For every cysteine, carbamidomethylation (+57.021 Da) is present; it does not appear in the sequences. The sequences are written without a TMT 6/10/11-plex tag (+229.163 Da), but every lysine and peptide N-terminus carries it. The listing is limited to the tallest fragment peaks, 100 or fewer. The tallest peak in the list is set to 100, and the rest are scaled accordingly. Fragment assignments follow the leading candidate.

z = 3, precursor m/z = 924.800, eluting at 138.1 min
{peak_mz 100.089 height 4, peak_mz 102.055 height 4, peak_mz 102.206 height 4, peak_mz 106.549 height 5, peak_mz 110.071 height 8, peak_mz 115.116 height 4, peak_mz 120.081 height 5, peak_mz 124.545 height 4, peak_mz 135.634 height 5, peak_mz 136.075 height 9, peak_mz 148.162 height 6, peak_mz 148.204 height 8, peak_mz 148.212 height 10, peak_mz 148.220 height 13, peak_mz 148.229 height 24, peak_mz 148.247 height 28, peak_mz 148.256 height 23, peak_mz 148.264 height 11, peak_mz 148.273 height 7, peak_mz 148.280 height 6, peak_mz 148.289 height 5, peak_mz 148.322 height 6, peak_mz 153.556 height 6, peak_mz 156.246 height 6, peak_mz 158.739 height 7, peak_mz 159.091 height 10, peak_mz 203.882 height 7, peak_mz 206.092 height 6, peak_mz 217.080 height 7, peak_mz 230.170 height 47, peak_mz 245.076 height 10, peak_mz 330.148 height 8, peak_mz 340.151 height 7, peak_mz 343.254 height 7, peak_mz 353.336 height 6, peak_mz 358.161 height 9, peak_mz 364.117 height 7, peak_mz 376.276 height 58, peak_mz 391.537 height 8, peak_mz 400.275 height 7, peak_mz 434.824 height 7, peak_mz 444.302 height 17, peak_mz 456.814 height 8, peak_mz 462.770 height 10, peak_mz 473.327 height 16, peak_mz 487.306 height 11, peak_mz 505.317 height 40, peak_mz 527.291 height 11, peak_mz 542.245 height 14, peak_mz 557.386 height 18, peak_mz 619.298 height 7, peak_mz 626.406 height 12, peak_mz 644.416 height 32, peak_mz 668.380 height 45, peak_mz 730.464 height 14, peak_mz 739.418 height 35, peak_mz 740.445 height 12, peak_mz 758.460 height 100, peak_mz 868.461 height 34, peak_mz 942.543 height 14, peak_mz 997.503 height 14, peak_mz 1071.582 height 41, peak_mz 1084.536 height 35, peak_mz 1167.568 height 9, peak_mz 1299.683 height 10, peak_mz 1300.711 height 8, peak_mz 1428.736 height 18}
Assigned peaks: y1+ at 376.276; y2+ at 505.317; y3+ at 668.380; y4+ at 739.418; y5+ at 868.461; y6+ at 997.503; y7+ at 1084.536; b1+ at 343.254; b2+ at 444.302; b3+ at 557.386; b4+ at 644.416; b5+ at 758.460; b7+ at 942.543; b8+ at 1071.582; b11+ at 1428.736; y2-H2O+ at 487.306; y8-CH4SO+ at 1167.568; b4-H2O+ at 626.406; b5-H2O+ at 740.445; a5+ at 730.464; SE internal at 217.080; DE internal at 245.076; ELD-H2O internal at 340.151; ELD internal at 358.161; M[+15.9949]SE internal at 364.117; PSELD internal at 542.245; immonium E at 102.055; immonium Y at 136.075; tag ion at 230.170
Rank 1: ITLSNPSELDELM[+15.9949]SEEAYEK
Probability: 99%
Mods: oxidation on M13
Molecular formula: C114[13C]8H196N24[15N]2O44S
Calculated monoisotopic mass: 2771.3829 Da
Matched intensity: 67%
Cleavages seen: 15 of 19
Protein: Glycine cleavage system H protein (GCSH, A0ABI7WT39)
Position in protein: 192-211
Protein's organism: Felis catus
Stretches of unproven order: P6-S7, L9-E11, L12-M13

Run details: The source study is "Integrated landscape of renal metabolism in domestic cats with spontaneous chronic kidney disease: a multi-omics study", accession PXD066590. This one is from Felis catus. The sample: material: kidney cortex. enzyme=trypsin. The peptides were measured on Orbitrap Fusion Lumos.